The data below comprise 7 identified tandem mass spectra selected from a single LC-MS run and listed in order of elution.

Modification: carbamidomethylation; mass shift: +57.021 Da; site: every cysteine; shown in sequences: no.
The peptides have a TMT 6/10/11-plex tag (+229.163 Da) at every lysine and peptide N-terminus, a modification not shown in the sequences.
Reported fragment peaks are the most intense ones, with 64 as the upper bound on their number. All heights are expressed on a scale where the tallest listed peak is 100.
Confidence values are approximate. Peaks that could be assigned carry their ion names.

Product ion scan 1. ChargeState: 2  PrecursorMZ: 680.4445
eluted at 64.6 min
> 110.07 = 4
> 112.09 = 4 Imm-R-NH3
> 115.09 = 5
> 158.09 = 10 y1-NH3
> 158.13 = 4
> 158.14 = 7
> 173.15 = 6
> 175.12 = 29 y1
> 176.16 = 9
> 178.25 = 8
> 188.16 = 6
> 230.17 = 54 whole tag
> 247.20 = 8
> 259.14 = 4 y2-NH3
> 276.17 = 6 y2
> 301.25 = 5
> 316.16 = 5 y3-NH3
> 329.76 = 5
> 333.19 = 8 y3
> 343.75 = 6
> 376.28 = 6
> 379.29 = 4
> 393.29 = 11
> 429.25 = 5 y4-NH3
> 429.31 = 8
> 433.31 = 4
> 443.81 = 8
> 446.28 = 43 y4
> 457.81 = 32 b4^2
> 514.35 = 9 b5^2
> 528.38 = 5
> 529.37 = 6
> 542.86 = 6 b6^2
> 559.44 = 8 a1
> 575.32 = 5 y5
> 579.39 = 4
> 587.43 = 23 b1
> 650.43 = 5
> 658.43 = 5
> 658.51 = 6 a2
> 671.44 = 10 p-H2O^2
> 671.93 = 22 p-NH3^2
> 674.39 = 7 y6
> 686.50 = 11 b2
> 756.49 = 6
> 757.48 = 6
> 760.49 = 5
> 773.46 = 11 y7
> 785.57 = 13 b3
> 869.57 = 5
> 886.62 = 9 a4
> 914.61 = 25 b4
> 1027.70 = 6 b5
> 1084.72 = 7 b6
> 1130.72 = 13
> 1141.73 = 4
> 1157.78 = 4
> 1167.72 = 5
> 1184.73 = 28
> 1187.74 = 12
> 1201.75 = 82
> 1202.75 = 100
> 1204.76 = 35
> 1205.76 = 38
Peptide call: KVVELGTR
Confidence: near certain
Theoretical neutral mass: 1358.8651 Da | Error: +6.8 ppm | Matched intensity: 44% | Protein: Radical SAM domain protein (Dhaf_4341, B8FUS6)

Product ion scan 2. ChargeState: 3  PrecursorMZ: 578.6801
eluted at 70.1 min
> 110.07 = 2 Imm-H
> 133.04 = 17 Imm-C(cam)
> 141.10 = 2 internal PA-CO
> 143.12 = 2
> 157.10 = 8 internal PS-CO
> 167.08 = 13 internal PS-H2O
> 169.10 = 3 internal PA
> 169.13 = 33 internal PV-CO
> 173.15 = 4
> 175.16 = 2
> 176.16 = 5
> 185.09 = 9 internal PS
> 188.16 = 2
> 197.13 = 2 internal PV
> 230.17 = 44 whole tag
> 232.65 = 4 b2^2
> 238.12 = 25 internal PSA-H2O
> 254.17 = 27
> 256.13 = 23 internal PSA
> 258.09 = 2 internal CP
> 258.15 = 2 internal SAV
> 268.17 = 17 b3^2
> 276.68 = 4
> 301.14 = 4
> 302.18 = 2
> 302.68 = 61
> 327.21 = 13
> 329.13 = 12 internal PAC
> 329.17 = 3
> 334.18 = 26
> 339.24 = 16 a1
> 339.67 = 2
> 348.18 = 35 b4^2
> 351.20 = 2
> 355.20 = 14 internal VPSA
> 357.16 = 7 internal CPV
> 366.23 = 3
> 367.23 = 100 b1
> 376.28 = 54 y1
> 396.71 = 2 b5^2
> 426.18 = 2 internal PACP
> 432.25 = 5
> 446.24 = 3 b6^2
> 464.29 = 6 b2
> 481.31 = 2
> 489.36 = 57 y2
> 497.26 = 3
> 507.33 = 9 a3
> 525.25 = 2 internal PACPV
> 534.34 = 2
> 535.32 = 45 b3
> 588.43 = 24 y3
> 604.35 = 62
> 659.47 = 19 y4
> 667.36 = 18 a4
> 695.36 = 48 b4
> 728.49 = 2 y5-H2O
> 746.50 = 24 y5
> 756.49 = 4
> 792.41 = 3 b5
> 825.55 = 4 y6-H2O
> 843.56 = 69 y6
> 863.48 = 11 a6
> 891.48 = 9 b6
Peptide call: HPACPVPSAVIK
Confidence: near certain
Theoretical neutral mass: 1733.0064 Da | Error: +7.0 ppm | Matched intensity: 77% | Protein: Uncharacterized protein (Dhaf_1738, B8FPX0)

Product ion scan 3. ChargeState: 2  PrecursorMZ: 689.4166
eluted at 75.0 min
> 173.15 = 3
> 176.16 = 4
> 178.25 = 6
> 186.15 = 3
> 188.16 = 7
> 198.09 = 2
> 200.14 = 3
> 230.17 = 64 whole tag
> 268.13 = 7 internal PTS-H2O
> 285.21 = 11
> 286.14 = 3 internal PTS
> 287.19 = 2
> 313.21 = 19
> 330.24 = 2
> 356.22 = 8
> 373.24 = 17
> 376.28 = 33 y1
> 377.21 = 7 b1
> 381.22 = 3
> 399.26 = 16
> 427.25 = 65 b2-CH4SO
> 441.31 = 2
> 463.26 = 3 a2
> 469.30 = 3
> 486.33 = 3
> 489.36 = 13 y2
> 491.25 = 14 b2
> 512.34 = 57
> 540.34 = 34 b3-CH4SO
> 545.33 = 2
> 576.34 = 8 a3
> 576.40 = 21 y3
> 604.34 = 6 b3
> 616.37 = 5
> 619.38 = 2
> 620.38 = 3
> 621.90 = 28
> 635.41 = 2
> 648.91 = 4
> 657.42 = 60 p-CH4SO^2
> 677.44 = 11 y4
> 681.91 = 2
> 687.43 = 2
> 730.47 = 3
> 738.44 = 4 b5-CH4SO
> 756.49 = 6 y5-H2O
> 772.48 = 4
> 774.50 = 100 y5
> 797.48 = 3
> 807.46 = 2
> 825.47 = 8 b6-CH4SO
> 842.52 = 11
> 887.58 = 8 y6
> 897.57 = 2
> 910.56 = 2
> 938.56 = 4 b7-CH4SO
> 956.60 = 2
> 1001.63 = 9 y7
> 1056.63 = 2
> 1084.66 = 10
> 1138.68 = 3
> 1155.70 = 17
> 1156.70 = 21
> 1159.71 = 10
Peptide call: M(+15.99)NIPTSLK
Confidence: near certain
Theoretical neutral mass: 1376.8103 Da | Error: +6.0 ppm | Matched intensity: 61% | Protein: Uncharacterized protein (Dhaf_1087, B8FZS3)

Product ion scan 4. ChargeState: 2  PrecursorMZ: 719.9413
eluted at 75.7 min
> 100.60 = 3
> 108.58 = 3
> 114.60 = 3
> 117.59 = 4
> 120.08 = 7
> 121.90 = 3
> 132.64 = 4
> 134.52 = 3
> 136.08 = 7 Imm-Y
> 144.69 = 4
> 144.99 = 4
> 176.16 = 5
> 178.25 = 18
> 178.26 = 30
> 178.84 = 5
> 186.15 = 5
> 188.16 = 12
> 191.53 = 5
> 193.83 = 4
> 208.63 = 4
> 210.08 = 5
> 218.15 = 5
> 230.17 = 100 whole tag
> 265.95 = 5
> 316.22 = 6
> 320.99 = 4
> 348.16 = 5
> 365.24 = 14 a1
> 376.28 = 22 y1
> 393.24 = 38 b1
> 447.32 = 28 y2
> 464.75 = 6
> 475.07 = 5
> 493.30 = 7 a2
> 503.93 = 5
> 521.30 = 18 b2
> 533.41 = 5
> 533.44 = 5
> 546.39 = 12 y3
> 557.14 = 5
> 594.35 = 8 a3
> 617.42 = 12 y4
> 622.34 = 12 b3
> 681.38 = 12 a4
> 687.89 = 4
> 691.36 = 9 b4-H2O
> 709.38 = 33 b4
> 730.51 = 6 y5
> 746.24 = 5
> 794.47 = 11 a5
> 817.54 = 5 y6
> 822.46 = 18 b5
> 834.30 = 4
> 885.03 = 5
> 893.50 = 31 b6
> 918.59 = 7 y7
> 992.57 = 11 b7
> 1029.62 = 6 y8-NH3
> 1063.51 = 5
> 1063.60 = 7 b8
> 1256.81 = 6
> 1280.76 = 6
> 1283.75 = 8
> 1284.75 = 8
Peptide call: YQTSLAVAK
Confidence: near certain
Theoretical neutral mass: 1437.8597 Da | Error: +5.8 ppm | Matched intensity: 64%

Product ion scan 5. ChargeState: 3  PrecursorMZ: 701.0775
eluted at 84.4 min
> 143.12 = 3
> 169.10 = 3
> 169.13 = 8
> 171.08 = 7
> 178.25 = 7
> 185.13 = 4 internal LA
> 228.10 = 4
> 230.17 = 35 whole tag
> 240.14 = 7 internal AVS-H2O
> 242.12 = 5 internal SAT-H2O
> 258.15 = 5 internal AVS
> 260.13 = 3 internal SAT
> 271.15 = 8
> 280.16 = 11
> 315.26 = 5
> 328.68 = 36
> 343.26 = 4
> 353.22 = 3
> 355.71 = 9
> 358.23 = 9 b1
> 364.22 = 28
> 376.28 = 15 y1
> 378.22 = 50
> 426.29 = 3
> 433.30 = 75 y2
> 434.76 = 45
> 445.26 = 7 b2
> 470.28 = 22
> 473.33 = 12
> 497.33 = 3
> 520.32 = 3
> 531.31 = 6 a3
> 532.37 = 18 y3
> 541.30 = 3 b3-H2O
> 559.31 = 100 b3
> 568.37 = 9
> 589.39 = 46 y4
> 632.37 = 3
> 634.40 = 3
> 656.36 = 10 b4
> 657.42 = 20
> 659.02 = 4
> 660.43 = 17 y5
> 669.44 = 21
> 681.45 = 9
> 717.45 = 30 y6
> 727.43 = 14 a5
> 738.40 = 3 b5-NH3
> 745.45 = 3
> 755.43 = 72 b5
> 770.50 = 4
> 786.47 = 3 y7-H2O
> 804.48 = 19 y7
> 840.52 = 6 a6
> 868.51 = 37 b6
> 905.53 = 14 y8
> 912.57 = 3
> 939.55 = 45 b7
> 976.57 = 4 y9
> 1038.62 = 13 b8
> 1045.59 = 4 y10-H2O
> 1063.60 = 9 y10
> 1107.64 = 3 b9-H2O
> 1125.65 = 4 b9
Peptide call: QSNPVLAVSATSGAGVGK
Confidence: near certain
Theoretical neutral mass: 2100.1945 Da | Error: +7.7 ppm | Matched intensity: 65% | Protein: Ribosome biogenesis GTPase A (Dhaf_3753, B8FRK9)
Probable second peptide in the scan: LM(+15.99)AALPSPK (2+), giving 473.33 (y2), 632.37 (b4), 657.42 (y4), 745.45 (b5), 770.50 (y5)

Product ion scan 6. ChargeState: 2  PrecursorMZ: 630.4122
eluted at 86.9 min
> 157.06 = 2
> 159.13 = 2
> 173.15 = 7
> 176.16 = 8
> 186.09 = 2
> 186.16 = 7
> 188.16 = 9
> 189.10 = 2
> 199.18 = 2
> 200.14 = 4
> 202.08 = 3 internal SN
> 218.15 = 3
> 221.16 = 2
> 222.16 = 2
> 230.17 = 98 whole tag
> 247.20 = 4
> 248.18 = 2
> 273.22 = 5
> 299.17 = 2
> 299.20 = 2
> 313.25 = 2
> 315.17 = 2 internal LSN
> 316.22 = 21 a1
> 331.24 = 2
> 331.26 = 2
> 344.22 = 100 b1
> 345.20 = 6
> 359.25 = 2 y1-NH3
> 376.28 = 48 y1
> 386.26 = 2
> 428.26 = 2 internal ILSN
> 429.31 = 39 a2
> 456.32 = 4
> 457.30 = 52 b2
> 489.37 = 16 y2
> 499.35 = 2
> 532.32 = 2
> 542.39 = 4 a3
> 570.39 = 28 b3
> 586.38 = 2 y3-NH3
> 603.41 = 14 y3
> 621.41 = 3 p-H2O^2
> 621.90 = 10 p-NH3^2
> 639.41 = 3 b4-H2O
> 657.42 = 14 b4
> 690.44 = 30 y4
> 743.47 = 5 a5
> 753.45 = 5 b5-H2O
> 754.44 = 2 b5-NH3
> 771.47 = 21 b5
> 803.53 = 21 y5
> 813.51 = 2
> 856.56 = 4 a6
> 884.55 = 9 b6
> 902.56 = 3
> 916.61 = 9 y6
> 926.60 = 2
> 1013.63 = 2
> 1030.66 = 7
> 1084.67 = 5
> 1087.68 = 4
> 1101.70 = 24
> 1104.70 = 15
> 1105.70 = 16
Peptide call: NILSNIK
Confidence: near certain
Theoretical neutral mass: 1258.8015 Da | Error: +6.6 ppm | Matched intensity: 77% | Protein: 4Fe-4S ferredoxin-type domain-containing protein (Dhaf_3083, B8G045)

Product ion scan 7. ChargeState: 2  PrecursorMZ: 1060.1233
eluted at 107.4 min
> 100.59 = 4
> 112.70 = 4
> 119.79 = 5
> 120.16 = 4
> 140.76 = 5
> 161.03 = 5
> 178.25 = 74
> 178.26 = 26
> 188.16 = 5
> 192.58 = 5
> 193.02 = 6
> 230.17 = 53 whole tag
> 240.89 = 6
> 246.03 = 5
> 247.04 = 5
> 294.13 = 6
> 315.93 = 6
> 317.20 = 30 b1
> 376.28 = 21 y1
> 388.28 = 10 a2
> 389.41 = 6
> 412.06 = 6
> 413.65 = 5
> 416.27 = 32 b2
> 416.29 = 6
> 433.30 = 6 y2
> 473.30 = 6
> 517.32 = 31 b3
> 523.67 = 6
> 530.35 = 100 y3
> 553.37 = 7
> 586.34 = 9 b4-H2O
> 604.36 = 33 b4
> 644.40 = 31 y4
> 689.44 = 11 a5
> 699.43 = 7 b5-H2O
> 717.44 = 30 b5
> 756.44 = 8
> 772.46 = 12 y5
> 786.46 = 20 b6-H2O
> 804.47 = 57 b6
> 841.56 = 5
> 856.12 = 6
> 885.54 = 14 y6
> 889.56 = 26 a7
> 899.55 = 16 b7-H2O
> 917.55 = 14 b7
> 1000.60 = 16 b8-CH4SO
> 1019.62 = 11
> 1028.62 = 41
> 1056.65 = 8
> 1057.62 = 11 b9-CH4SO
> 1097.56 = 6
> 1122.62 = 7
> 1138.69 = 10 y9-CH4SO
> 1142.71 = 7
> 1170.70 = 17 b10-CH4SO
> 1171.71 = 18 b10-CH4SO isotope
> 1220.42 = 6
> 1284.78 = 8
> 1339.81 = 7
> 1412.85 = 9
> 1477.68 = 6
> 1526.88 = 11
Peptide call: SVTSLSIM(+15.99)GLLQNPGK
Confidence: near certain
Theoretical neutral mass: 2118.2124 Da | Error: +9.3 ppm | Matched intensity: 64% | Protein: Oligopeptide/dipeptide ABC transporter, ATPase subunit (Dhaf_0456, B8G200)

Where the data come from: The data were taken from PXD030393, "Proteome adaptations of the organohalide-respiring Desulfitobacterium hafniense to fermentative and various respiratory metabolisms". Origin (species): Desulfitobacterium hafniense DCB-2. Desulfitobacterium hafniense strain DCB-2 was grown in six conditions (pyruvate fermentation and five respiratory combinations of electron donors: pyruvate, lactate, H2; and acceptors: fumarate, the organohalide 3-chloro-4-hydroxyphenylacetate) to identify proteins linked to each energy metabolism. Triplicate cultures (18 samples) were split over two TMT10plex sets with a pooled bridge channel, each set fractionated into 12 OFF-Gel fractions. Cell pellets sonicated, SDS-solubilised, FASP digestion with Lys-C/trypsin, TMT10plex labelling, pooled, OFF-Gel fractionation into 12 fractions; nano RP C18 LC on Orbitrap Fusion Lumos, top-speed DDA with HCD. The sample was digested using trypsin. Tandem mass spectra were obtained on Orbitrap Fusion Lumos by means of HCD fragmentation.